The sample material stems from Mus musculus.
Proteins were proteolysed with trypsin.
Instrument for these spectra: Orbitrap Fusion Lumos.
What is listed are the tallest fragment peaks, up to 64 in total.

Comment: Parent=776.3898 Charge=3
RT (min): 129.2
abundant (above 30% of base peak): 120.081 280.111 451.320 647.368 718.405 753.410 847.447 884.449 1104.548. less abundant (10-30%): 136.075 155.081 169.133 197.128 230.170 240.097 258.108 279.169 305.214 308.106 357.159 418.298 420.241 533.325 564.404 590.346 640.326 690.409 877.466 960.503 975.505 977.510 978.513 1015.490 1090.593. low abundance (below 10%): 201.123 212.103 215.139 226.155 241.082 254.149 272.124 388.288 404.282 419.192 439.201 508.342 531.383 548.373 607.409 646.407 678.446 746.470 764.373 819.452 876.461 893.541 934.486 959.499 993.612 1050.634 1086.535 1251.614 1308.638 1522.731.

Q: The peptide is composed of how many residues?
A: 19 amino acid residues.

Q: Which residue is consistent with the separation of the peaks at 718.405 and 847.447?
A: The spacing comes out at 129.042. That corresponds to glutamate (E), residue mass 129.043.

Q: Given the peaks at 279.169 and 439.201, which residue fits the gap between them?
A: The gap is 160.032, which matches cysteine (C) with carbamidomethylation, residue mass 160.031.

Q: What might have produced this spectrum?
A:
#1 (+304.21)-DIGGAEQEFGVDIGPVC(+57.02)FL - very strong

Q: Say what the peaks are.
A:
120.08: F immonium
155.08: int GP
169.13: int PV-CO
197.13: int PV
240.10: int EQ-H2O
254.15: int GPV
258.11: int EQ
272.12: int GVD
279.17: y2
280.11: int C(+57.02)F-CO
305.21: cleaved tag
308.11: int C(+57.02)F
357.16: int PVC(+57.02)
419.19: int FGVD
420.24: b1
439.20: y3
533.33: b2
590.35: b3
647.37: b4
690.41: a5
718.41: b5
819.45: a6
847.45: b6
975.51: b7
1086.54: b8-H2O
1104.55: b8
1251.61: b9
1308.64: b10
1522.73: b12